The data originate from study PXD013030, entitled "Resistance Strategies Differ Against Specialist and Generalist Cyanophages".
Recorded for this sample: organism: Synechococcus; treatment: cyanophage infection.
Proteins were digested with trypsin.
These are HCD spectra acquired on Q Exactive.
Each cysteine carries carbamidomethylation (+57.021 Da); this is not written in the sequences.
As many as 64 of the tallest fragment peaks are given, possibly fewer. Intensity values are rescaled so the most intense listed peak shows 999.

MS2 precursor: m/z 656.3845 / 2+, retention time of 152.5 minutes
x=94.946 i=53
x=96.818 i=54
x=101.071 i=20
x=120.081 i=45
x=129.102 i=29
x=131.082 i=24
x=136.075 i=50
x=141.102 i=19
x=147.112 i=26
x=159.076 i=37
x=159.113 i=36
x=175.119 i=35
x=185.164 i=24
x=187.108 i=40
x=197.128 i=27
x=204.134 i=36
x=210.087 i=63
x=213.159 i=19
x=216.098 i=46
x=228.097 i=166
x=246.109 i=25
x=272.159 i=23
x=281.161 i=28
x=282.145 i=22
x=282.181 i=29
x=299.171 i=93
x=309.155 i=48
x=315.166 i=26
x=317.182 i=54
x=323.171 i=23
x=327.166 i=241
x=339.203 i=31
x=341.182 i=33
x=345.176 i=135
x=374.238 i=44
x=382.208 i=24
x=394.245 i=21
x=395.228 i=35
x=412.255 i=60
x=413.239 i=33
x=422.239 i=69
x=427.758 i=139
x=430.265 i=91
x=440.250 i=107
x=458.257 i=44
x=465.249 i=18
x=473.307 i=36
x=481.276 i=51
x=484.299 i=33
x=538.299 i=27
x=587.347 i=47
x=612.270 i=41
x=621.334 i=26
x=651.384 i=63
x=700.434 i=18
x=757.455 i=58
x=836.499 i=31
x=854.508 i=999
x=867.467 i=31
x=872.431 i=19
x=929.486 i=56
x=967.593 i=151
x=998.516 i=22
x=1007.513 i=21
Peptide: GTSVLPGINVGIGK
Match confidence: 0.99
Molecular formula: C58H102N16O18
Monoisotopic mass: 1310.7558 Da
Mass error: -1.0 ppm
Matched intensity: 67%
Backbone bonds with an ion: 11 of 13
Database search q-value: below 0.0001
Residues the ladder does not order: G1-T2, G11-I12
Labelled peaks:
129.102: y1-H2O+
131.082: a2+
147.112: y1+
159.076: b2+
185.164: internal-VL-CO
187.108: y2-NH3+
204.134: y2+
213.159: internal-VL
228.097: b3-H2O+
246.109: b3+
317.182: a4+
327.166: b4-H2O+
345.176: b4+
374.238: y4+
382.208: internal-PGIN
427.758: y9++
430.265: a5+
440.250: b5-H2O+
458.257: b5+
473.307: y5+
481.276: internal-PGINV
484.299: y10++
538.299: internal-PGINVG
587.347: y6+
700.434: y7+
757.455: y8+
854.508: y9+
967.593: y10+